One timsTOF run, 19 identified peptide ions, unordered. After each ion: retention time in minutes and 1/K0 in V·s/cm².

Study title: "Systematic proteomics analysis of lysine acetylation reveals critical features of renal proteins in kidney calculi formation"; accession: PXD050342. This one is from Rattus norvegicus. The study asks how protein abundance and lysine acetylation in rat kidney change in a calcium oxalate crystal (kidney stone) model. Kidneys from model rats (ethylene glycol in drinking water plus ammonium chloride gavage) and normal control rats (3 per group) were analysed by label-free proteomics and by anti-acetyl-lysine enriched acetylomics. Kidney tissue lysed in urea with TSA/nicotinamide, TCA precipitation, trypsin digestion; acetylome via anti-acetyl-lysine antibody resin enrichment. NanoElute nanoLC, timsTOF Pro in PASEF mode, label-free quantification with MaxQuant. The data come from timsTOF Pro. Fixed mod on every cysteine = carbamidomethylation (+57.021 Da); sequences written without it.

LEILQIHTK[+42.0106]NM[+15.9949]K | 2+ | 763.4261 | 29.7 min | 1.099
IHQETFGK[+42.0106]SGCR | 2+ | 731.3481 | 10.5 min | 1.017
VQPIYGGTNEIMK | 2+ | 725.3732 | 29.3 min | 1.028
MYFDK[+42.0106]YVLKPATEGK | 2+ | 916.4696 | 39.7 min | 1.206
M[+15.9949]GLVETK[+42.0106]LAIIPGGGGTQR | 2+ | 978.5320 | 47.5 min | 1.182
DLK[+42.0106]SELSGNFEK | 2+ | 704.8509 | 42.1 min | 0.984
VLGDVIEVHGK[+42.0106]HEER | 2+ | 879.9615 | 21.4 min | 1.196
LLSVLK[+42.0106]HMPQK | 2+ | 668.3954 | 31.7 min | 1.038
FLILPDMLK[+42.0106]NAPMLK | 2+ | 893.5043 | 56.1 min | 1.153
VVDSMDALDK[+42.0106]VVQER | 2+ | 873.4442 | 44.3 min | 1.086
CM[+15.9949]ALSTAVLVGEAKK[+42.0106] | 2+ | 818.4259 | 36.6 min | 1.089
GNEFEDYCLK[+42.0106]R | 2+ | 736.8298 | 30.0 min | 1.023
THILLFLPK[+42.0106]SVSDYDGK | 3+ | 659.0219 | 50.1 min | 0.899
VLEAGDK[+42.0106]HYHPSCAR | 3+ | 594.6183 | 10.4 min | 0.879
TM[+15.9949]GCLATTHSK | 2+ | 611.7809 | 7.0 min | 0.946
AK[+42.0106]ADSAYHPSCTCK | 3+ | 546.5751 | 8.2 min | 0.893
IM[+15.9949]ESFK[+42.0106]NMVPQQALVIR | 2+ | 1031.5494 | 49.9 min | 1.221
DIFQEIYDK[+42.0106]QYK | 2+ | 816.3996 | 50.4 min | 1.081
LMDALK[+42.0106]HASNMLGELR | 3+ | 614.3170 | 48.7 min | 0.875